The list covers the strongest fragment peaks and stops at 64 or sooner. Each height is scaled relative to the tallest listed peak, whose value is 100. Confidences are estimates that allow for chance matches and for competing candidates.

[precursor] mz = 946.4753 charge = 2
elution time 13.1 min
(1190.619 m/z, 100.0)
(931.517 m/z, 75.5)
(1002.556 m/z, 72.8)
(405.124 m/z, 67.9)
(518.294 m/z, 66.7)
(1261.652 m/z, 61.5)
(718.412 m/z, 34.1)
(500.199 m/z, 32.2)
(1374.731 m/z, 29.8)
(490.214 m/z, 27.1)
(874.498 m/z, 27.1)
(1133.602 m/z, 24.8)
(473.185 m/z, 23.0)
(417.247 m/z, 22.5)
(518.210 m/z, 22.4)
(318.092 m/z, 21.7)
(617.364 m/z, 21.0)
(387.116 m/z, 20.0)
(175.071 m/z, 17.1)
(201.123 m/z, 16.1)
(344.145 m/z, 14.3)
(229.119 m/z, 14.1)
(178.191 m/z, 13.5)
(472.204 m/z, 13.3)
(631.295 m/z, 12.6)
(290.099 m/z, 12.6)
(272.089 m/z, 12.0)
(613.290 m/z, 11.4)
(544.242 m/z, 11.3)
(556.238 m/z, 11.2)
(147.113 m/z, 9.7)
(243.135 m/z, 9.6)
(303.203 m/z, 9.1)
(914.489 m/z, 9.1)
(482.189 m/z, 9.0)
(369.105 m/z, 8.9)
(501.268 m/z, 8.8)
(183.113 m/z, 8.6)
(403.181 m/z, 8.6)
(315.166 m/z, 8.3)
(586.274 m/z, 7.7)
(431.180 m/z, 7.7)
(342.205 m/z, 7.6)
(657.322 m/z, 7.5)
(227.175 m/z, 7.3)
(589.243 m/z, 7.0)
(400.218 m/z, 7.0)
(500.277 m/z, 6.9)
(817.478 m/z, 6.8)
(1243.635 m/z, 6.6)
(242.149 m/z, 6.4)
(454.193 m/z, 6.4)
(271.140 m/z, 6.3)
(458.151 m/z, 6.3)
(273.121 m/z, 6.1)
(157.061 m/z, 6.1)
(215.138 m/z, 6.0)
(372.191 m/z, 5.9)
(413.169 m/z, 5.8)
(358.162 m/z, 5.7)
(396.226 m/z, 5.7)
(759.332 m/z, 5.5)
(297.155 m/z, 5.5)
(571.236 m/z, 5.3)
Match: SSDDLLAGMAGGVTVTNGVK, very strong
Modifications: none
Elemental formula: C78H134N22O30S
Error: +0.2 ppm
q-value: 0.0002
Residues whose order the peaks leave open: G18-V19
Fragment annotation: 147.113 y(1) | 157.061 b(2)-18 | 175.071 b(2) | 183.113 internal-VT-18 | 201.123 internal-VT | 227.175 internal-LL | 229.119 internal-DL | 242.149 internal-LAG | 271.140 internal-NGV | 272.089 b(3)-18 | 273.121 internal-TNG | 290.099 b(3) | 297.155 internal-VTN-18 | 303.203 y(3) | 315.166 internal-VTN | 318.092 internal-SDD | 342.205 internal-DLL | 344.145 internal-DDL | 372.191 internal-VTNG | 387.116 b(4)-18 | 400.218 y(4)-17 | 405.124 b(4) | 417.247 y(4) | 431.180 internal-SDDL | 490.214 a(5) | 500.199 b(5)-18 | 500.277 y(5)-18 | 501.268 y(5)-17 | 518.210 b(5) | 518.294 y(5) | 613.290 b(6)-18 | 617.364 y(6) | 631.295 b(6) | 718.412 y(7) | 817.478 y(8) | 874.498 y(9) | 914.489 y(10)-17 | 931.517 y(10) | 1002.556 y(11) | 1133.602 y(12) | 1190.619 y(13) | 1243.635 y(14)-18 | 1261.652 y(14) | 1374.731 y(15)

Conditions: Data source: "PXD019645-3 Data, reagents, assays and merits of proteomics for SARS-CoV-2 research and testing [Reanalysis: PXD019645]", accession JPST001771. Sample details: material: cells. Protease for the digest: trypsin. These spectra were measured on Orbitrap Fusion Lumos.